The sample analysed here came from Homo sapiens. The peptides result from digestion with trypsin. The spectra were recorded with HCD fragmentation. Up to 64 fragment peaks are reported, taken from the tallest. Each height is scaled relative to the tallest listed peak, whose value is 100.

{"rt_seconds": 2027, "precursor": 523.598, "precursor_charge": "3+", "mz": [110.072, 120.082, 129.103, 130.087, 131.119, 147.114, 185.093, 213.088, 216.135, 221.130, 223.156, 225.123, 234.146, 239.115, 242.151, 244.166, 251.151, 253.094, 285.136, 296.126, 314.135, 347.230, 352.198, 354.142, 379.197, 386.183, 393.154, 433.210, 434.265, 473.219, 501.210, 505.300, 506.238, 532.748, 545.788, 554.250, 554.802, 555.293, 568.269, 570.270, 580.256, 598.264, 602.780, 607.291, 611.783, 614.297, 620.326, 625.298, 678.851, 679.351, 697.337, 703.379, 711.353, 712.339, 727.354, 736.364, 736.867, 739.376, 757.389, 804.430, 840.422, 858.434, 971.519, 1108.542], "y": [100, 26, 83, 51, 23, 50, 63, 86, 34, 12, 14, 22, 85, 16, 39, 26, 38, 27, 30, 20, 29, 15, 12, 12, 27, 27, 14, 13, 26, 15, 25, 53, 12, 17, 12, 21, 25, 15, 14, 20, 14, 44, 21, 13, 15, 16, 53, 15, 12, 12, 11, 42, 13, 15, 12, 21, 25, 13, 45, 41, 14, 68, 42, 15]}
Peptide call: PDTFHLTHDASLSK (99%)
Mods: none; Elemental formula: C69H105N19O23; Theoretical neutral mass: 1567.7631 Da; Explained intensity: 79%; Source protein: Leucine-rich repeat-containing protein 36 (LRRC36, Q1X8D7); Location: 296-309; Taxon: Homo sapiens; Precursor neutral mass: 1567.772 Da
Peak assignments: 110.072 [imm(H)]; 120.082 [imm(F)]; 129.103 [y1-H2O]; 130.087 [y1-NH3]; 147.114 [y1]; 185.093 [a2]; 213.088 [b2]; 216.135 [y2-H2O]; 223.156 [internal HL-CO]; 234.146 [y2]; 239.115 [internal TH]; 251.151 [internal HL]; 253.094 [internal HD]; 285.136 [internal FH]; 296.126 [b3-H2O]; 314.135 [b3]; 347.230 [y3]; 352.198 [internal HLT]; 354.142 [internal THD]; 379.197 [y7(2+)]; 386.183 [internal TFH]; 434.265 [y4]; 501.210 [internal DTFH]; 505.300 [y5]; 532.748 [b9(2+)]; 545.788 [y10-H2O(2+)]; 554.802 [y10(2+)]; 568.269 [b10(2+)]; 570.270 [a5]; 580.256 [b5-H2O]; 598.264 [b5]; 602.780 [b11-H2O(2+)]; 611.783 [b11(2+)]; 620.326 [y6]; 678.851 [y12(2+)]; 679.351 [y12(2+)+i]; 711.353 [b6]; 727.354 [y13-H2O(2+)]; 736.364 [y13(2+)]; 736.867 [y13(2+)+i]; 739.376 [y7-H2O]; 757.389 [y7]; 840.422 [y8-H2O]; 858.434 [y8]; 971.519 [y9]